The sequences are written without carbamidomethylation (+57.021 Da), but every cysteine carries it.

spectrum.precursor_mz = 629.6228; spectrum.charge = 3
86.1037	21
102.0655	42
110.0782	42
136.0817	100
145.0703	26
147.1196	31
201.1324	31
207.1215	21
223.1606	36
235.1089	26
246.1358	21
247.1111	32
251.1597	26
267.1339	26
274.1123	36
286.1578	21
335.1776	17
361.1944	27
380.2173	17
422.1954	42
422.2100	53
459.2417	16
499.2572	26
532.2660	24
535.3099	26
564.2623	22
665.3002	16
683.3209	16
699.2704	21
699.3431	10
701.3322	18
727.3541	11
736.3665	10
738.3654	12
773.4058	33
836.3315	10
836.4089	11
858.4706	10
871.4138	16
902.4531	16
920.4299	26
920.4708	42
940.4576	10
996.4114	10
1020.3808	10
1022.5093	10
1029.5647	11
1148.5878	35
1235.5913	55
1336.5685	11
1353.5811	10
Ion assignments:
335.1776	y3 +GMK
422.2100	y4 +S
773.4058	y7 +THI
920.4708	y8 +F
1148.5878	y10 +DI
902.4531	y8-H2O
Peptide candidates:
1. SGEYSQSDIFTHISGMK, almost certain, 99%
Modified residues: none | Monoisotopic mass: 1885.8516 Da | Precursor error: -2.7 ppm | Intensity explained: 16% | Neutral mass: 1885.847 Da | Order taken from the database: S1-S7, D8-I9, T11-I13, G15-K17

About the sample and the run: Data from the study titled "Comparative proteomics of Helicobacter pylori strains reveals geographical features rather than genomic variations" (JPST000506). Experimental condition: organism: Helicobacter pylori. Protease: trypsin.